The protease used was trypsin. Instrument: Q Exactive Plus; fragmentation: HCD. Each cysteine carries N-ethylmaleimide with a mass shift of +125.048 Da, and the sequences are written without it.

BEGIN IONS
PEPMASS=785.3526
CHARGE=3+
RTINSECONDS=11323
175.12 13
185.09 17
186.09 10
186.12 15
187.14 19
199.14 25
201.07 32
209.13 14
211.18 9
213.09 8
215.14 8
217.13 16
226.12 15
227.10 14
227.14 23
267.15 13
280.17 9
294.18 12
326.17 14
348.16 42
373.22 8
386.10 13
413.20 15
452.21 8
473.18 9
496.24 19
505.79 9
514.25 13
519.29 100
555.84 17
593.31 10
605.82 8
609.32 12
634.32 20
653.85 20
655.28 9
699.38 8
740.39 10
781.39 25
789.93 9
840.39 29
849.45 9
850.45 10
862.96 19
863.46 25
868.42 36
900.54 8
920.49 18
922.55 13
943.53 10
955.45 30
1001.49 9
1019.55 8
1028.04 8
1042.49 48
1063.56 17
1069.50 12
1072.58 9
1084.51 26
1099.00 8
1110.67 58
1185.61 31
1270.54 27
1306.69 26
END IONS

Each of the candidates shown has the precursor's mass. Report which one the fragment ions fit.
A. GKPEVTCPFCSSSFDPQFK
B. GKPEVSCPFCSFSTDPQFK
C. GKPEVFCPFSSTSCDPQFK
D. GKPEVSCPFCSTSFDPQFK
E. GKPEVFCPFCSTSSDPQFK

Select A (GKPEVTCPFCSSSFDPQFK). b and y ions matched in the spectrum: 11 for A, 4 for B, 4 for C, 6 for D and 4 for E.

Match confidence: 99%
Peak labels:
ion	m/z
y4	519.29
y9	1042.49
y7	868.42
y8	955.45
b7	840.39
y10	1270.54
b9	1084.51
y6	781.39
y5	634.32
b2	186.12
int. PEV	326.17
y2	294.18
int. PEVTC	655.28
int. CPF	473.18